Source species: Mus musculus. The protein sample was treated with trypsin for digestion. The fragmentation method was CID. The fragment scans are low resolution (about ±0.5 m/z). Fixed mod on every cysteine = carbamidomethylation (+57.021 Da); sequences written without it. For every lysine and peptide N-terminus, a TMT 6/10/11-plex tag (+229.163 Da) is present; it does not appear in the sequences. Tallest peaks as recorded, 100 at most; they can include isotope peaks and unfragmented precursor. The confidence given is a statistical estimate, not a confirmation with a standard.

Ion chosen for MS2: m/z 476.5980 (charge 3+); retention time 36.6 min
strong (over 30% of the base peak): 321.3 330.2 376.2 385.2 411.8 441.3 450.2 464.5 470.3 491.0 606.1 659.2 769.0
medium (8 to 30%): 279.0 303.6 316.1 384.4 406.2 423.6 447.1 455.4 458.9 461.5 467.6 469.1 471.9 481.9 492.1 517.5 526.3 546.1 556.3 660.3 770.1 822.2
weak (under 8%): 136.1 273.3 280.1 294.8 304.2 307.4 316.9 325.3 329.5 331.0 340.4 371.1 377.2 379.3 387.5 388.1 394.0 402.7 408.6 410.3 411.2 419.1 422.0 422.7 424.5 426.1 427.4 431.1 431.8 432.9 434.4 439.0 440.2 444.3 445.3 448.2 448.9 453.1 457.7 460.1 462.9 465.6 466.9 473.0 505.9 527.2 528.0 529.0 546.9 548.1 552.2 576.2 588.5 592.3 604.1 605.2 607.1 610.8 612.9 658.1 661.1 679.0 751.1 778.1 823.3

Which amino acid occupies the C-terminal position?
Lysine, symbol K.

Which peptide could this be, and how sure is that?
TQSIYDDK - 0.99

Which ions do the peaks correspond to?
y3++ at 303.6, b4-H2O++ at 321.3, b4++ at 330.2, y1 at 376.2, y1 iso1 at 377.2, y4++ at 385.2, b5++ at 411.8, y5++ at 441.3, b6++ at 469.1, y2 at 491.0, y2 iso1 at 492.1, b7-H2O++ at 517.5, b3 at 546.1, b3 iso1 at 546.9, y3 at 606.1, y3 iso1 at 607.1, b4 at 659.2, b4 iso1 at 660.3, y4 at 769.0, y4 iso1 at 770.1, b5 at 822.2, b5 iso1 at 823.3

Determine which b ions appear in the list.
b3, b4, b5 and b6.